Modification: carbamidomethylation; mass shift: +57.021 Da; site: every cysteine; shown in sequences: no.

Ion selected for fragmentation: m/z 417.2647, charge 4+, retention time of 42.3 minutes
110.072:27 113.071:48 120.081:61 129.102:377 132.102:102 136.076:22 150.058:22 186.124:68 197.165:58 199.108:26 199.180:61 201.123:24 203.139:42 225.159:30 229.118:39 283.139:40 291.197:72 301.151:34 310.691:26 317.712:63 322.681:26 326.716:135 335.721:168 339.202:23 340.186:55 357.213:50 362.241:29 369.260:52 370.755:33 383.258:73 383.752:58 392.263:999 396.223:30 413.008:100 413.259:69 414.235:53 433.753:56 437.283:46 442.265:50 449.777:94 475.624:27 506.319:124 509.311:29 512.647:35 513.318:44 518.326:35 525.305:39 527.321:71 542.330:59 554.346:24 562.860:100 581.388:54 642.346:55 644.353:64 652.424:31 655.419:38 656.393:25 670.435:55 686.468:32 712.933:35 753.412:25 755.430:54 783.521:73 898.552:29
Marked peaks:
y1 +L: 132.102
y2 +A: 203.139
y6: 686.468
y7 +P: 783.521
y7++: 392.263
y8 +D: 898.552
y8++: 449.777
y9++ +I: 506.319
y10++ +L: 562.860
y12+++ +GK: 437.283
y13++ +D: 712.933
y13+++: 475.624
y14+++ +L: 513.318
b3 +KLD: 357.213
b4 +G: 414.235
b5 +K: 542.330
b6 +L: 655.419
b8++ +ID: 442.265
y7-NH3++: 383.752
y10-NH3++: 554.346
b2-NH3: 225.159
b3-H2O: 339.202
b3-NH3: 340.186
b4-H2O: 396.223
b4-NH3++: 199.108
b5-NH3: 525.305
b8-NH3++: 433.753
p-NH3++++: 413.008
internal-GK: 186.124
internal-LD-CO: 201.123
internal-LD: 229.118
internal-DGK: 301.151
internal-PKRAK: 581.388
internal-PKRAKA: 652.424
p-NH3++++ isotope: 413.259
Peptide: KLDGKLIDPKRAKAL 99%
Modified residues: none | Molecular formula: C75H136N22O20 | Precursor error: -0.3 ppm | Species: Homo sapiens | Measured neutral mass: 1665.030 Da | Cleavage: one end was not made by the enzyme | Order not shown by the fragments: K10-K13

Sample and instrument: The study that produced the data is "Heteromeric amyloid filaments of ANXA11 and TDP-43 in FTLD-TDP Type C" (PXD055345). The sample originates from Homo sapiens. The sample: material: prefrontal cortex, sarkosyl-insoluble filament extract; clinical group: FTLD-TDP type C; extract: sarkosyl-insoluble, chymotrypsin digest; fraction: 3. The proteins underwent chymotrypsin digestion. How were the spectra acquired? On Q Exactive Plus, using HCD.